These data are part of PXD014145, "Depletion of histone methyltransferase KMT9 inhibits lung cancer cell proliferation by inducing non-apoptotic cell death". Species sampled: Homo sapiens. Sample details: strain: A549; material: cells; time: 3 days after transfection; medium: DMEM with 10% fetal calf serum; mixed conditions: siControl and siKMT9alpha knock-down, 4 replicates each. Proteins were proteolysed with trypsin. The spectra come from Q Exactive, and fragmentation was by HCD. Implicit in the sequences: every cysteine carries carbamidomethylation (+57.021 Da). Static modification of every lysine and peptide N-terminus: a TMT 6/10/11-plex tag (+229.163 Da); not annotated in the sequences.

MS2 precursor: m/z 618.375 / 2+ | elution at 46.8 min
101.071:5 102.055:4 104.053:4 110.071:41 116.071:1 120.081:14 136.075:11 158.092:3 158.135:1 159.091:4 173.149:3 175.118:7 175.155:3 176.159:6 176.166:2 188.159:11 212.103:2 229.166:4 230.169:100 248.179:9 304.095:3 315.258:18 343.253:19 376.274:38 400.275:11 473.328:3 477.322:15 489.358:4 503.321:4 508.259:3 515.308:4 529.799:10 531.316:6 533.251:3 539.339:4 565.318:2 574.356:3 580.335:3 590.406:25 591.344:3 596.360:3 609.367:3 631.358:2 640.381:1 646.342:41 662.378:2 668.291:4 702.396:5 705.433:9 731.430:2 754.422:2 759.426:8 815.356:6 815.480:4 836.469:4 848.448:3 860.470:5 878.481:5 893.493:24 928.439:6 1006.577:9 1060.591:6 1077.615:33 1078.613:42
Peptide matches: {"LGMDLTK": "99%"}
Modified residues: only the fixed ones | Share of listed intensity explained: 52% | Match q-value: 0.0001 | Neutral mass: 1234.735 Da
Fragment assignments: imm M at 104.05, whole tag at 230.17, internal GMD at 304.10, a1 at 315.26, b1 at 343.25, y1 at 376.27, b2 at 400.28, y2 at 477.32, a3 at 503.32, b3 at 531.32, y3 at 590.41, precursor-H2O^2 at 609.37, b4 at 646.34, y4 at 705.43, a5 at 731.43, b5 at 759.43, y5 at 836.47, b6 at 860.47, y6 at 893.49